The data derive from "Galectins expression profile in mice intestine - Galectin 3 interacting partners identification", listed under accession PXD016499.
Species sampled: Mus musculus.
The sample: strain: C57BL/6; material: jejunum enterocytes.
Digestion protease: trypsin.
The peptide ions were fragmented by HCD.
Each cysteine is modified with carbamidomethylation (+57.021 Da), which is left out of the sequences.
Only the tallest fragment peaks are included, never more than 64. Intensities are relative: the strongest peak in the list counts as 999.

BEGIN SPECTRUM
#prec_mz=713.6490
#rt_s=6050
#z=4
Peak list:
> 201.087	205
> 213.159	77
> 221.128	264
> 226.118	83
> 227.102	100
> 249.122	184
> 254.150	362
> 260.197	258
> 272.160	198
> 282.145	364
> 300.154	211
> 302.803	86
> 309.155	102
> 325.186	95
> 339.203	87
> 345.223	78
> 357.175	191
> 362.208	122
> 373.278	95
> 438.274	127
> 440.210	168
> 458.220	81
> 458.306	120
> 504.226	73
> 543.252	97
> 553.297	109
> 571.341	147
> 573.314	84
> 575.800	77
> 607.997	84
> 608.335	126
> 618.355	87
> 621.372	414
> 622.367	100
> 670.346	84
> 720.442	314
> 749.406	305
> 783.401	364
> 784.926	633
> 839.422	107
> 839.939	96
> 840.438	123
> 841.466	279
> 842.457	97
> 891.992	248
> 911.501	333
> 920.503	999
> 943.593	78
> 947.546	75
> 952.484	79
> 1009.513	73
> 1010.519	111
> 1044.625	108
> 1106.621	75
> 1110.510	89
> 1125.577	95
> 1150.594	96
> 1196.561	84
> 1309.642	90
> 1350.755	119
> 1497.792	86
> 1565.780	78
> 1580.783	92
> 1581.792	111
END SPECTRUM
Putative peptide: VPQLPGFSWIKPCLSPPNIVYIGLR
P(correct): 90%
Modifications: only the fixed ones; Formula: C136H211N33O32S; Calculated mass: 2850.5619 Da; Mass error: +1.8 ppm; Bond coverage: 9 of 24; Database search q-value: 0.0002; Protein: Arginase-2, mitochondrial (Arg2, O08691); Position in protein: 175-199; Neutral mass: 2850.567 Da
Explained peaks:
mz,ion
325.186,b3+
345.223,y3+
438.274,b4+
458.306,y4+
571.341,y10++
618.355,b11-H2O++
621.372,y5+
720.442,y6+
1044.625,y9+
1150.594,y20-NH3++
1350.755,b12+